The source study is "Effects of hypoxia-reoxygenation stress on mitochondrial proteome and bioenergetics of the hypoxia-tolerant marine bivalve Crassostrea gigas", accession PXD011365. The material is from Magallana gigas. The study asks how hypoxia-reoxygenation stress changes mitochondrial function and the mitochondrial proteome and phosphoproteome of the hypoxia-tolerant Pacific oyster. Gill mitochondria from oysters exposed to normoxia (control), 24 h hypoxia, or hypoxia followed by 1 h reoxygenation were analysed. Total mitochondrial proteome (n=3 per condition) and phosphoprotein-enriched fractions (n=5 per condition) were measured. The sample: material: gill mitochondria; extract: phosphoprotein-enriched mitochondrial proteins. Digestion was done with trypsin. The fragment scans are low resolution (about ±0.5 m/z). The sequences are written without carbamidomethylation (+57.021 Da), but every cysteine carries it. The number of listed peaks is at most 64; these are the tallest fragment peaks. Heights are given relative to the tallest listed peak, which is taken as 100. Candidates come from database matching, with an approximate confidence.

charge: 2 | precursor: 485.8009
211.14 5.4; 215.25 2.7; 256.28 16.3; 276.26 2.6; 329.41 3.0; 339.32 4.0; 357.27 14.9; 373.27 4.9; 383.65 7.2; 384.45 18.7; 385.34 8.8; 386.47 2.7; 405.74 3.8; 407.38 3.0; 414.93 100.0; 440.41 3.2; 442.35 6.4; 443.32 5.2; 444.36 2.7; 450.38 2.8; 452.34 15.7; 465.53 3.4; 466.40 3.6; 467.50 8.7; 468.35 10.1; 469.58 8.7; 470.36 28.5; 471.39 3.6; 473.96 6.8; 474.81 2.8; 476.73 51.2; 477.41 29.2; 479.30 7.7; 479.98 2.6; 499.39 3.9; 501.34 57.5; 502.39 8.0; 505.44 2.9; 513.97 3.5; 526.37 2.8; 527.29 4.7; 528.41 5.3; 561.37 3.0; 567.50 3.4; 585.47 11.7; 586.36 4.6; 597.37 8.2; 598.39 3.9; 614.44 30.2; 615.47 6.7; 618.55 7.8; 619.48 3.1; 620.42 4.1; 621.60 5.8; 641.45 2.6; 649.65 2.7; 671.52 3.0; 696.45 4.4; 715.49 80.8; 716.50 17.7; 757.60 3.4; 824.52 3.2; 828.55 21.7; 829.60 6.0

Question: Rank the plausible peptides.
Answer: AAITLPSGLK, probability 99%

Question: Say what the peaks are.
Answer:
mz,ion
414.93,y8^2+
715.49,y7
501.34,y5
476.73,precursor-H2O^2+
614.44,y6
470.36,b5
828.55,y8
716.50,y7 iso1
256.28,b3
452.34,b5-H2O
357.27,b4
597.37,y6-NH3
502.39,y5 iso1
615.47,y6 iso1
829.60,y8 iso1
339.32,b4-H2O
598.39,y6-NH3 iso1
471.39,b5 iso1
567.50,b6
824.52,b9